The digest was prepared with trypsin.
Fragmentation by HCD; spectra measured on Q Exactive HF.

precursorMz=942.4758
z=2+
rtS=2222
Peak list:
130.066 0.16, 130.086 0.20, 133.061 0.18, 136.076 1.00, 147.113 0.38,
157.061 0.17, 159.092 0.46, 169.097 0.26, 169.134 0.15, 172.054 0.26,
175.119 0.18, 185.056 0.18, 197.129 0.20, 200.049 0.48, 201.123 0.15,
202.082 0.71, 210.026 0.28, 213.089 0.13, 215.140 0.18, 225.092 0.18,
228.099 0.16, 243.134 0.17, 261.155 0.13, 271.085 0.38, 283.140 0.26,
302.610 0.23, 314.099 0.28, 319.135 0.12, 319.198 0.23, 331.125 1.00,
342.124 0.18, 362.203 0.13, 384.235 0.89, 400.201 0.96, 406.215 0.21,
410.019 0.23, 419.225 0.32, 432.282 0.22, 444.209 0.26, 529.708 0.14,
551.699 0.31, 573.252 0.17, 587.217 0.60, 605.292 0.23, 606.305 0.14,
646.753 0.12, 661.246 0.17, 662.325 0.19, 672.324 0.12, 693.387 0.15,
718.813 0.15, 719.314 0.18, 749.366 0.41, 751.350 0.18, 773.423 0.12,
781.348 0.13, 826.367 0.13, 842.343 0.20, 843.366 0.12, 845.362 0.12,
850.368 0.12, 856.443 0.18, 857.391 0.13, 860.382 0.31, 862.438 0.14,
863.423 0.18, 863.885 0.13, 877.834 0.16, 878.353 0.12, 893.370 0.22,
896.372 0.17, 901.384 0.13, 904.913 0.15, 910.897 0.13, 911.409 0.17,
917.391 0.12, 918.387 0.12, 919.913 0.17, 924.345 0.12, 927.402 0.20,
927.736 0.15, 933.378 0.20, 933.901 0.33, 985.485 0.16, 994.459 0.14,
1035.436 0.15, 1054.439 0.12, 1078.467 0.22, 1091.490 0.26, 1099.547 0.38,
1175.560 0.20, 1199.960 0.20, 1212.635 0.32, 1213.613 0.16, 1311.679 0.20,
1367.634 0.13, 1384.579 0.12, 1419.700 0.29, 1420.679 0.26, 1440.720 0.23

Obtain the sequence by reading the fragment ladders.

Precursor at m/z 942.4758 and 2+, hence neutral mass 1882.937 Da.

From the C-terminus, the y series, with water plus one proton (19.018) as its origin:
y1 147.113: +128.095 = K
y3 319.198: +172.085 = possibly A + T
y4 432.282: +113.084 = L/I
y6 693.387: +261.105 = possibly F + N
y7 856.443: +163.056 = Y
y8 985.485: +129.042 = E
y9 1099.547: +114.062 = N
y10 1212.635: +113.088 = L/I
From the last y ion to the whole peptide (MH+): 671.31 = unidentified residues

Starting from a proton (1.007), the b series reads from the N-terminus:
b2 202.082: +201.075 = possibly N + S
b3 331.125: +129.043 = E
b4 444.209: +113.084 = L/I
b5 573.252: +129.043 = E
b6 672.324: +99.072 = V

Putting the steps together: (201.075 Da)ELEVLNEY(261.105 Da)L(172.085 Da)K. This is not a full sequence. L is written for L/I.

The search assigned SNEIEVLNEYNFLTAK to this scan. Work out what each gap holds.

SN weighs 201.075, for the gap of 201.075.
NF weighs 261.111, for the gap of 261.105.
TA weighs 172.085, for the gap of 172.085.
The peptide's calculated mass is 1882.931 Da.

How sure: 99%
Ions assigned: 130.09: y1-NH3 | 136.08: imm. Y | 147.11: y1 | 185.06: b2-NH3 | 201.12: y2-NH3 | 202.08: b2 | 314.10: b3-NH3 | 319.20: y3 | 331.13: b3 | 432.28: y4 | 444.21: b4 | 573.25: b5 | 672.32: b6 | 693.39: y6 | 856.44: y7 | 985.49: y8 | 1099.55: y9 | 1212.64: y10 | 1311.68: y11 | 1440.72: y12